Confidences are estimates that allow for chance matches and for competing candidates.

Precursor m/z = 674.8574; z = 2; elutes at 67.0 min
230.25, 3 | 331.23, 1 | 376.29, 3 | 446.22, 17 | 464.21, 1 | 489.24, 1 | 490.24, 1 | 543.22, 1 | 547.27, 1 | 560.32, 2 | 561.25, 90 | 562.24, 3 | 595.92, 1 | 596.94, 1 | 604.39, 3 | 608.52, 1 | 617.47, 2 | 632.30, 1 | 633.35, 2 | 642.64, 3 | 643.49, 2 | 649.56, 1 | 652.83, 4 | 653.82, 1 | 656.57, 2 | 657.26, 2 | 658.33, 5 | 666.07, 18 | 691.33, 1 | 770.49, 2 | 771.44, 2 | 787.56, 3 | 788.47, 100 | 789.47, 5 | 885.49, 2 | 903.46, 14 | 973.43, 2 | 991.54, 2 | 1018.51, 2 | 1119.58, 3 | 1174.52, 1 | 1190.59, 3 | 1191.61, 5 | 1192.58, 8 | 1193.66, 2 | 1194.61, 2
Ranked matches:
- [+229.1629]-TDDPSGGNK[+229.1629] 99%
Molecular formula: C50[13C]8H95N13[15N]2O21
Monoisotopic mass: 1347.7036 Da
Precursor mass error: -2.5 ppm
Explained intensity: 79%
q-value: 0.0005
Residues whose order the peaks leave open: G6-N8
Fragment ions: y6 = 788.47, b3 = 561.25, parent-H2O 2+ = 666.07, b2 = 446.22, y7 = 903.46, b4 = 658.33, y6 iso1 = 789.47, b3 iso1 = 562.24, y4 = 604.39, y1 = 376.29, y8 = 1018.51, y6-H2O = 770.49, b8 = 973.43

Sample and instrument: The biological source of the sample is Rattus norvegicus. Conditions of this sample: strain: Han Wistar (RjHan:WI); time: 12 weeks on diet; diet: CDAA and CSAA animals mixed in one TMT plex. The protein sample was treated with trypsin for digestion. These are CID spectra acquired on Orbitrap Fusion Lumos. Fragment tolerance: 0.5 m/z.